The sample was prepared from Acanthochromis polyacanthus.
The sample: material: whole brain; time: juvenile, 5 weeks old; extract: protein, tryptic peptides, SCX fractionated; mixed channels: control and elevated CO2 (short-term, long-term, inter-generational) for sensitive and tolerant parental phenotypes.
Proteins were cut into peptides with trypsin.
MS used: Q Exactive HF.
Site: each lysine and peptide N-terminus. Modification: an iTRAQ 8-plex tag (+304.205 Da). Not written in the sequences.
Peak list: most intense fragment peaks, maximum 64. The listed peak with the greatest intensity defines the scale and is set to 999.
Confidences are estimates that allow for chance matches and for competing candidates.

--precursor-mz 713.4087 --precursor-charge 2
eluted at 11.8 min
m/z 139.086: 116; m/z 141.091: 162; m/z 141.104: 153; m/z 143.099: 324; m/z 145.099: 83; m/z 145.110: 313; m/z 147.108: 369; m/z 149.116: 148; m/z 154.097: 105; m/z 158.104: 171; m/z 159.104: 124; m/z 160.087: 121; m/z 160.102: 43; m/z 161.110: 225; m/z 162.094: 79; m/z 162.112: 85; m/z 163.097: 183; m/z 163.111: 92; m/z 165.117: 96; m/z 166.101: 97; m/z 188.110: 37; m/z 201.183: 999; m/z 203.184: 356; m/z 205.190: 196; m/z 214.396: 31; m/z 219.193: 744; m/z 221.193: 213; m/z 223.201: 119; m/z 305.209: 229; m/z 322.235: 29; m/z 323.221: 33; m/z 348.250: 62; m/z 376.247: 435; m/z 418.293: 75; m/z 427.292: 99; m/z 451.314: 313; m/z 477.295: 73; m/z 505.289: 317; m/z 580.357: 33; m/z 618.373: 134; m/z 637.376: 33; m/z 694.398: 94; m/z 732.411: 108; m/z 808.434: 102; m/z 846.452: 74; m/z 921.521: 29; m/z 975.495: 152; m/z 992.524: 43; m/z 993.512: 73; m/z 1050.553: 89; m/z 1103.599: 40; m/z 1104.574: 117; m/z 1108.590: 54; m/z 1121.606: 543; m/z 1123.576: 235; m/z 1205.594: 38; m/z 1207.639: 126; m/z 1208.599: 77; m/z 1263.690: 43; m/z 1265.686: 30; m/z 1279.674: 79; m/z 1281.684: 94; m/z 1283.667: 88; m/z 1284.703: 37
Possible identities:
1. AELNNEK, probability 99%
PTMs: only the fixed ones
Chemical formula: C47[13C]14H104N16[15N]2O20
Mass error: -3.9 ppm
Bonds covered: 6 of 6
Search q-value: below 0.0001
Measured neutral mass: 1424.803 Da
Ions assigned:
m/z 451.314: y1
m/z 580.357: y2
m/z 694.398: y3
m/z 808.434: y4
m/z 921.521: y5
m/z 1050.553: y6
m/z 376.247: b1
m/z 505.289: b2
m/z 618.373: b3
m/z 732.411: b4
m/z 846.452: b5
m/z 975.495: b6
m/z 348.250: a1
m/z 477.295: a2
m/z 305.209: intact tag